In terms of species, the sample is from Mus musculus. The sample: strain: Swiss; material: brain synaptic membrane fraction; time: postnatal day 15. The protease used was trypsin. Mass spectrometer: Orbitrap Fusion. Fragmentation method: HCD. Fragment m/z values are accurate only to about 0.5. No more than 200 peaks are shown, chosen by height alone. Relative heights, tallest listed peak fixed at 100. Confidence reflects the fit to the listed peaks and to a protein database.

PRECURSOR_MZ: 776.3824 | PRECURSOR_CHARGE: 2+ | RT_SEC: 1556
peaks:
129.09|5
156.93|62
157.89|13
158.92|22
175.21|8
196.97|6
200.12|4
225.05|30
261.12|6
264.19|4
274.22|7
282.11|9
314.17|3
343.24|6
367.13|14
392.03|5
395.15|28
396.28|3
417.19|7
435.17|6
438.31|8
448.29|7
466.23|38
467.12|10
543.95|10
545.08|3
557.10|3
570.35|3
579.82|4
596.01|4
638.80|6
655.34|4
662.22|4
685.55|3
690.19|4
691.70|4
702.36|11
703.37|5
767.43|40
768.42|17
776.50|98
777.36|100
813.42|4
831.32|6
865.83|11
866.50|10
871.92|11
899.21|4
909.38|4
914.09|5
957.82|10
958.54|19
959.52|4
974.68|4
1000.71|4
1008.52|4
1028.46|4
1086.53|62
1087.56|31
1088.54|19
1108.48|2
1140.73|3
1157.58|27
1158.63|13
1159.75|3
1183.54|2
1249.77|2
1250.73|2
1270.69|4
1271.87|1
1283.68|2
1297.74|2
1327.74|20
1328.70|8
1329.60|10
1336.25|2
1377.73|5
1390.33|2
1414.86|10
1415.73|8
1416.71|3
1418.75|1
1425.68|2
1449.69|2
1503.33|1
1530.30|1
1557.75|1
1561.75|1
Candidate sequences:
- HSGIAPGTEPMPTTR	99%
Elemental formula: C65H106N20O22S
Calculated monoisotopic mass: 1550.7511 Da
Precursor mass error: -0.6 ppm
Explained intensity: 44%
Cleavages seen: 9 of 14
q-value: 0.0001
From protein: Cullin-9 (Cul9, Q80TT8)
Protein positions: 902-916
Measured neutral mass: 1550.750 Da
Order taken from the database: P6-T8, P10-T13
Fragment ions: y1+ +R = 175.21 | y6+ = 702.36 | y7+ +E = 831.32 | y10+ +PGT = 1086.53 | y10++ = 543.95 | y11+ +A = 1157.58 | y12+ +I = 1270.69 | y13+ +G = 1327.74 | y14+ +S = 1414.86 | b2+ +HS = 225.05 | b3+ +G = 282.11 | b4+ +I = 395.15 | b5+ +A = 466.23 | b13++ = 638.80 | b14+ +T = 1377.73 | y7-H2O+ = 813.42 | y11-H2O++ = 570.35 | y13-H2O++ = 655.34 | b3-H2O+ = 264.19 | b5-H2O+ = 448.29 | a2+ = 196.97 | a4+ = 367.13 | a5+ = 438.31 | precursor-H2O++ = 767.43 | b4+ isotope = 396.28 | b5+ isotope = 467.12 | y10+ isotope = 1087.56 | y11+ isotope = 1158.63 | y12+ isotope = 1271.87 | y13+ isotope = 1328.70 | y14+ isotope = 1415.73